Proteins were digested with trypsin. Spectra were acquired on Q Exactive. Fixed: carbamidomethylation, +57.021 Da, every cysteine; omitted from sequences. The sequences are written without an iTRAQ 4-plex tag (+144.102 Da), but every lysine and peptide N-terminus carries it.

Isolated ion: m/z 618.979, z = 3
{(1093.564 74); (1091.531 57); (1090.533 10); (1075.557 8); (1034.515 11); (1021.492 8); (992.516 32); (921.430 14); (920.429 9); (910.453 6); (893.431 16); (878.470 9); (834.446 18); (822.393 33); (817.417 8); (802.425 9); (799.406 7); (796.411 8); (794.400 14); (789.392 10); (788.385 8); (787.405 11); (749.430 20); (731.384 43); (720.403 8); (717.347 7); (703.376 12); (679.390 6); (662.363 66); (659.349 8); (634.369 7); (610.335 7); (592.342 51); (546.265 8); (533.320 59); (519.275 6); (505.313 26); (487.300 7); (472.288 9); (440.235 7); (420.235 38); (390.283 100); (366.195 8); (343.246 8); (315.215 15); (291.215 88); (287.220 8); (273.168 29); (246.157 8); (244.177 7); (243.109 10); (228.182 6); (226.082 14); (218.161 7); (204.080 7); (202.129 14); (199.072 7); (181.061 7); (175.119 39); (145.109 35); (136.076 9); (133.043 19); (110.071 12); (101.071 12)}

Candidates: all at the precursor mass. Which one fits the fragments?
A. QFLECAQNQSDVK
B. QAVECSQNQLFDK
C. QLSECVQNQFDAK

The answer is A.

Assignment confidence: very high
Matched peaks: 101.071 (imm. Q) | 133.043 (imm. C(cam)) | 145.109 (intact tag) | 243.109 (internal QN) | 273.168 (b1+) | 291.215 (y1+) | 390.283 (y2+) | 420.235 (b2+) | 487.300 (y3-H2O+) | 505.313 (y3+) | 533.320 (b3+) | 592.342 (y4+) | 634.369 (a4+) | 662.363 (b4+) | 703.376 (y5-NH3+) | 720.403 (y5+) | 794.400 (a5+) | 817.417 (y6-NH3+) | 822.393 (b5+) | 834.446 (y6+) | 893.431 (b6+) | 1021.492 (b7+)